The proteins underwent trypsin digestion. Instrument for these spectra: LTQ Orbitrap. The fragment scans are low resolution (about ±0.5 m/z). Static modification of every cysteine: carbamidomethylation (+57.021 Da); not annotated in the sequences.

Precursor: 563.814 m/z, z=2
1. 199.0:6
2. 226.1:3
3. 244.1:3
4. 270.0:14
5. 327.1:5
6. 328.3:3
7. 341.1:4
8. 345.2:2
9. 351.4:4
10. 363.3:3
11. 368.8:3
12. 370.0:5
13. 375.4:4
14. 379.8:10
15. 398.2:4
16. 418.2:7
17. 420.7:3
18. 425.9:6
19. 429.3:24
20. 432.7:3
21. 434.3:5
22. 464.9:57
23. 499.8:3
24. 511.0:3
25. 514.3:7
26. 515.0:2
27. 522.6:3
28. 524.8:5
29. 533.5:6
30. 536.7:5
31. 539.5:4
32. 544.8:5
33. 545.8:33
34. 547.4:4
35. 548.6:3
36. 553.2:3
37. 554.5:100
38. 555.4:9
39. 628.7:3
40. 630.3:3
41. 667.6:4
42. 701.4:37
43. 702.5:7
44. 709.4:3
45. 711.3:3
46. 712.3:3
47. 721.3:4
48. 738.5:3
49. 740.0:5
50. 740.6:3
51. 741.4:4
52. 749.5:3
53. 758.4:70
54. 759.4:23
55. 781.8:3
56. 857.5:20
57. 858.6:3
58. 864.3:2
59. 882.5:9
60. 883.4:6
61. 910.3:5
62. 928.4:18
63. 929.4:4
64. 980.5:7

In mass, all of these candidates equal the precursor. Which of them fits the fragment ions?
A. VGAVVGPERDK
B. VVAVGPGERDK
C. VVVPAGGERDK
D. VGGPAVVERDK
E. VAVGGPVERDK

Choice B, VVAVGPGERDK.

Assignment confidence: confident, 99%
Labelled peaks:
199.0	b(2)
244.1	y(2)-H2O
270.0	b(3)
341.1	a(4)
379.8	y(7)^2
418.2	y(3)
429.3	y(8)^2
464.9	y(9)^2
547.4	y(4)
554.5	precursor-H2O^2
701.4	y(6)
702.5	y(6) iso1
709.4	b(8)
758.4	y(7)
759.4	y(7) iso1
857.5	y(8)
858.6	y(8) iso1
928.4	y(9)
929.4	y(9) iso1
980.5	b(10)